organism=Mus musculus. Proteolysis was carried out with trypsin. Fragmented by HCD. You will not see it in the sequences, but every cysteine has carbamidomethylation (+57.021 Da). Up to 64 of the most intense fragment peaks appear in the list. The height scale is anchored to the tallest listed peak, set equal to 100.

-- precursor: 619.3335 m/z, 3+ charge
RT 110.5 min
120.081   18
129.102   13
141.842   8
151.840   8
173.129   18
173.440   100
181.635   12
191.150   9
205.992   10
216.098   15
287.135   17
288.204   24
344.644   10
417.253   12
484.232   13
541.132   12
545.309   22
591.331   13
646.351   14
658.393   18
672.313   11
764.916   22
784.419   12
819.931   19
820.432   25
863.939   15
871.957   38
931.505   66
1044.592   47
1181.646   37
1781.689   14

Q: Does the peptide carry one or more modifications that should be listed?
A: None.

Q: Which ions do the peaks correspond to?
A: 288.20 -> y(2), 417.25 -> y(3), 545.31 -> y(4), 658.39 -> y(5), 931.51 -> y(7), 1044.59 -> y(8), 1181.65 -> y(9), 591.33 -> y(9)(2+), 871.96 -> y(14)(2+), 646.35 -> y(10)-H2O(2+), 819.93 -> y(13)-NH3(2+), 173.13 -> a(2), 216.10 -> SQ internal, 287.14 -> SQA internal, 484.23 -> AFQH internal, 120.08 -> imm. F, 820.43 -> y(13)-NH3(2+)+i

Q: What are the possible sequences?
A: ISQAFQHLCLLQEIR
Estimated probability: 99%